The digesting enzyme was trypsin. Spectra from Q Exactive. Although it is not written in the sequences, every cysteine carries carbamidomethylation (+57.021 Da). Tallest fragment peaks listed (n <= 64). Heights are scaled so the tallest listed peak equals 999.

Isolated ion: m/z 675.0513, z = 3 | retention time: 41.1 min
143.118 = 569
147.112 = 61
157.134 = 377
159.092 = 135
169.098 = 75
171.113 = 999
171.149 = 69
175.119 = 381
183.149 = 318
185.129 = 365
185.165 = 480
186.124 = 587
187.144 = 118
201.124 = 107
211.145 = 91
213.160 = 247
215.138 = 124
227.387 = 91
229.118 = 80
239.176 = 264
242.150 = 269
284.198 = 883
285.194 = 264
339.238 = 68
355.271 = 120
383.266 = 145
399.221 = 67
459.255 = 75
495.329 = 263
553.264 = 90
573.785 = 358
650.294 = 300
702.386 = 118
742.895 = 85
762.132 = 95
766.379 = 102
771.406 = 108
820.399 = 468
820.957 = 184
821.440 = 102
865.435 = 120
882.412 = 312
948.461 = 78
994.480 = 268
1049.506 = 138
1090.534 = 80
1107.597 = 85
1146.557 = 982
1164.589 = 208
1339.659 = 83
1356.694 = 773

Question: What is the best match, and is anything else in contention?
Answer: VALVVGKPIPTQGLTMQDR (near certain)

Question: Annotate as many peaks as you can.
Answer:
171.11,b2
1146.56,y10
284.20,b3
1356.69,y12
186.12,internal-GK
143.12,a2
185.17,internal-LV-CO
820.40,y7
175.12,y1
157.13,internal-AL-CO
185.13,internal-AL
573.79,y10^2+
183.15,internal-PI-CO
650.29,y5
285.19,internal-VGK
213.16,internal-LV
383.27,b4
1049.51,y9
215.14,internal-LT
355.27,a4
187.14,internal-LT-CO
771.41,y14^2+
211.15,internal-PI
742.90,y13^2+
1339.66,y12-NH3
948.46,y8
339.24,internal-KPI

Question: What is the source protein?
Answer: 1-acyl-sn-glycerol-3-phosphate acyltransferase (MXAN_5578, Q1D0V6), residues 201 to 219.

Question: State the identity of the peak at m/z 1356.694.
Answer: m/z 1356.694 is labelled y12, which refers to the last 12 residues (PIPTQGLTMQDR), charge 1+.